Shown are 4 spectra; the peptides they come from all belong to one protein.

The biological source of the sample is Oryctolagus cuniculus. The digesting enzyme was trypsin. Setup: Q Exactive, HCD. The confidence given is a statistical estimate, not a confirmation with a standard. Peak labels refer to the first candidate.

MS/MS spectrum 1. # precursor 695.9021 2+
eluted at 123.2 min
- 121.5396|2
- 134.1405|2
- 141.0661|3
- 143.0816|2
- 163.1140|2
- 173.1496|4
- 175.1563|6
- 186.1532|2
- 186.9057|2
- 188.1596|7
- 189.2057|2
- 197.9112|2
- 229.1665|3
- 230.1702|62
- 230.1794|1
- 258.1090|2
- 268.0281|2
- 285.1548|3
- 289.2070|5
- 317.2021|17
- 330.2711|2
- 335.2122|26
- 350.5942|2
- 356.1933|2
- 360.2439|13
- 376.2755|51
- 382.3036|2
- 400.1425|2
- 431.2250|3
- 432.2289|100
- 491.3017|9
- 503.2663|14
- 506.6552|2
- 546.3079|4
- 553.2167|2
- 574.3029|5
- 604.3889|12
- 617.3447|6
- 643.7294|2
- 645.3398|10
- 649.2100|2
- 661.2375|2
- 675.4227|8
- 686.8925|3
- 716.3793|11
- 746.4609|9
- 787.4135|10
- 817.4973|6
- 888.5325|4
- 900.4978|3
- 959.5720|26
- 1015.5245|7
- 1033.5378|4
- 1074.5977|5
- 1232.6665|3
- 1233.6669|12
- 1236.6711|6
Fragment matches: {"y(1) +K[+229.1629]": 376.2755, "y(2) +D": 491.3017, "y(3) +L": 604.3889, "y(4) +A": 675.4227, "y(5) +A": 746.4609, "y(6) +A": 817.4973, "y(7) +A": 888.5325, "y(8) +A": 959.5720, "y(9) +N[+0.9840]": 1074.5977, "b(1) +[+229.1629]-S": 317.2021, "b(2) +N[+0.9840]": 432.2289, "b(3) +A": 503.2663, "b(4) +A": 574.3029, "b(5) +A": 645.3398, "b(6) +A": 716.3793, "b(7) +A": 787.4135, "b(8) +L": 900.4978, "b(9) +D": 1015.5245, "a(1)": 289.2070, "a(4)": 546.3079, "a(5)": 617.3447, "p-H2O(2+)": 686.8925, "AA internal": 143.0816, "N[+0.9840]AA internal": 258.1090, "AAAA internal": 285.1548, "whole tag": 230.1702}
Best match: [+229.1629]-SN[+0.9840]AAAAALDK[+229.1629], probability 0.99

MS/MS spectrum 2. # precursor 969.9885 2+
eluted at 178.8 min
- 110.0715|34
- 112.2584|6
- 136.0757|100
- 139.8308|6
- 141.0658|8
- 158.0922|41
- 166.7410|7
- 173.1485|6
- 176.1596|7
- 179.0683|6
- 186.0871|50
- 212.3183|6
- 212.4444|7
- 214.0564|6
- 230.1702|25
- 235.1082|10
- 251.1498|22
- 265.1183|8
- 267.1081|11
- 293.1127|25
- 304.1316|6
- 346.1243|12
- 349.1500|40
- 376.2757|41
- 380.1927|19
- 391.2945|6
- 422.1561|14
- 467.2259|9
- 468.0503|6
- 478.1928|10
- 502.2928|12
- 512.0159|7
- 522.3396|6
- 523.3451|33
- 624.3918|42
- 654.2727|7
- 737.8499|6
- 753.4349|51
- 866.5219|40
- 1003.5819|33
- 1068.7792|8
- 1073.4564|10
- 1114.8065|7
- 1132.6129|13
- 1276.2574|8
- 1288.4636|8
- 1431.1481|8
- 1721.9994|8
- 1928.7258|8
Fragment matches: {"y(1) +K[+229.1629]": 376.2757, "y(2) +F": 523.3451, "y(3) +T": 624.3918, "y(4) +E": 753.4349, "y(5) +L": 866.5219, "y(6) +H": 1003.5819, "y(7) +E": 1132.6129, "b(2) +NA": 186.0871, "b(3) +Y": 349.1500, "b(4) +E": 478.1928, "b(9)": 1073.4564, "a(2)": 158.0922, "AY internal": 235.1082, "HL internal": 251.1498, "YE-CO internal": 265.1183, "EH internal": 267.1081, "YE internal": 293.1127, "EES internal": 346.1243, "LEH internal": 380.1927, "YEE internal": 422.1561, "SLEH internal": 467.2259, "immonium H": 110.0715, "immonium Y": 136.0757, "whole tag": 230.1702}
Best match: NAYEESLEHLETFK[+229.1629], probability 0.99

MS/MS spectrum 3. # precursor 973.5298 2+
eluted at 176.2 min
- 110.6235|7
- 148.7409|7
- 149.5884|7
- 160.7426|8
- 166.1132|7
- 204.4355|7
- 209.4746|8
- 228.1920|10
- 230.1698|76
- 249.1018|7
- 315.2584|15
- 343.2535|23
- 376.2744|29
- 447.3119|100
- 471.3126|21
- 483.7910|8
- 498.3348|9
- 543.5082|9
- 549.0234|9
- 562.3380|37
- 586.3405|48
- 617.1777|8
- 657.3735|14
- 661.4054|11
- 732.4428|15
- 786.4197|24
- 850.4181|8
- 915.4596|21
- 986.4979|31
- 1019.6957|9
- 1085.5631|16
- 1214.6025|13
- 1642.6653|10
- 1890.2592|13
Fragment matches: {"y(1) +K[+229.1629]": 376.2744, "y(2) +A": 447.3119, "y(3) +N[+0.9840]": 562.3380, "y(4) +V": 661.4054, "y(5) +A": 732.4428, "b(1) +[+229.1629]-L": 343.2535, "b(2) +Q": 471.3126, "b(3) +D": 586.3405, "b(4) +A": 657.3735, "b(5) +E": 786.4197, "b(6) +E": 915.4596, "b(7) +A": 986.4979, "b(8) +V": 1085.5631, "b(9) +E": 1214.6025, "a(1)": 315.2584, "whole tag": 230.1698}
Best match: [+229.1629]-LQDAEEAVEAVN[+0.9840]AK[+229.1629], probability 0.99

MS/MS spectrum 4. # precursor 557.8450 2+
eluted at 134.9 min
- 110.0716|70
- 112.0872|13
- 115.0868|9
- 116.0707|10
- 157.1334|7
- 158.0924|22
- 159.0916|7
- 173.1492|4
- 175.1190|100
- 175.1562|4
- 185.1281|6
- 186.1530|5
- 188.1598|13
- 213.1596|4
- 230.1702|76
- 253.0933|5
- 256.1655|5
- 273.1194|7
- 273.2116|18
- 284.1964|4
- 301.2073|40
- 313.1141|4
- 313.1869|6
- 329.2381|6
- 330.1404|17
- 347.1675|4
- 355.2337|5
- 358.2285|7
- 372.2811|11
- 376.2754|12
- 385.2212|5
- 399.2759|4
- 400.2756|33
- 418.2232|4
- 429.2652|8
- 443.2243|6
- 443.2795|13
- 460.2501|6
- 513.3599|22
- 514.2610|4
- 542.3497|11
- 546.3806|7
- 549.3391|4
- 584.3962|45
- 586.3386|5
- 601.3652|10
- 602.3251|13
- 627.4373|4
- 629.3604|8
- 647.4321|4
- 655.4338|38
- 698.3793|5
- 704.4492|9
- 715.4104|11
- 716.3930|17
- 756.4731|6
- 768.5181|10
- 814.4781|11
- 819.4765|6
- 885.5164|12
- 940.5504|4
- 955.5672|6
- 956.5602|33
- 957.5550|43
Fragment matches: {"y(1) +R": 175.1190, "y(3) +GD": 347.1675, "y(4) +I": 460.2501, "y(6) +AA": 602.3251, "y(7) +I": 715.4104, "y(8) +V": 814.4781, "b(1) +[+229.1629]-A": 301.2073, "b(2) +V": 400.2756, "b(3) +I": 513.3599, "b(4) +A": 584.3962, "b(5) +A": 655.4338, "b(6) +I": 768.5181, "y(1)-NH3": 158.0924, "y(2)-NH3": 273.1194, "y(3)-NH3": 330.1404, "y(4)-NH3": 443.2243, "y(5)-NH3": 514.2610, "y(7)-NH3": 698.3793, "a(1)": 273.2116, "a(2)": 372.2811, "a(5)": 627.4373, "IA-CO internal": 157.1334, "IA internal": 185.1281, "VI internal": 213.1596, "IAA internal": 256.1655, "VIA internal": 284.1964, "AAIG internal": 313.1869, "VIAA internal": 355.2337, "immonium R-NH3": 112.0872, "whole tag": 230.1702}
Best match: [+229.1629]-AVIAAIGDR, probability 0.99

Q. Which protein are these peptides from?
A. Myosin-7 (MYH7, G1TW48).